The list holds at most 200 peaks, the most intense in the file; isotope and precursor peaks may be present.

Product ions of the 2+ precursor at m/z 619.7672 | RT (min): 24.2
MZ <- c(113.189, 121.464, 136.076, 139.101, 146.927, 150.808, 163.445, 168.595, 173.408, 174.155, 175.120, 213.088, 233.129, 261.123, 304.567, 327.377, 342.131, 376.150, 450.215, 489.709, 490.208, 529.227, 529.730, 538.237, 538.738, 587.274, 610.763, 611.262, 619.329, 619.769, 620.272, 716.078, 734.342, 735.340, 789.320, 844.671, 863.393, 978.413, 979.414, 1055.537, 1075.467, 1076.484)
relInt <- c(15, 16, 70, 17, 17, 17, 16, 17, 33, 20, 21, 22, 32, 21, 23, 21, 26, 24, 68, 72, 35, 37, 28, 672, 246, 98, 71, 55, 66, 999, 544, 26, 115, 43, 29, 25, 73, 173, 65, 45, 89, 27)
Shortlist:
1) YPDEFHGMSR (99%)
Modified residues: none; Matched intensity: 90%; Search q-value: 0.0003; Protein match: Prolyl tripeptidyl peptidase (ptpA3, A0A0D8FQ80); Organism: Ferrimicrobium acidiphilum; Observed mass: 1237.520 Da; Residues whose order the peaks leave open: G7-S9
Ions assigned:
136.076  imm. Y
175.120  y1
213.088  int(PD)
233.129  a2
261.123  b2
342.131  int(PDE)
376.150  b3
450.215  y4
489.709  y8^2
490.208  y8^2+i
529.227  y9-H2O^2
529.730  y9-H2O^2+i
538.237  y9^2
538.738  y9^2+i
587.274  y5
610.763  precursor-H2O^2
611.262  precursor-H2O^2+i
619.769  precursor^2
620.272  precursor^2+i
734.342  y6
735.340  y6+i
789.320  b6
863.393  y7
978.413  y8
979.414  y8+i
1075.467  y9

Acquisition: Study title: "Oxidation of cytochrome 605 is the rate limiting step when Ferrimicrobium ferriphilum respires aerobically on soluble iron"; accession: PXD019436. The sample was prepared from Ferrimicrobium acidiphilum DSM 19497. enzyme=trypsin. Precursors were fragmented using HCD; instrument: Orbitrap Fusion.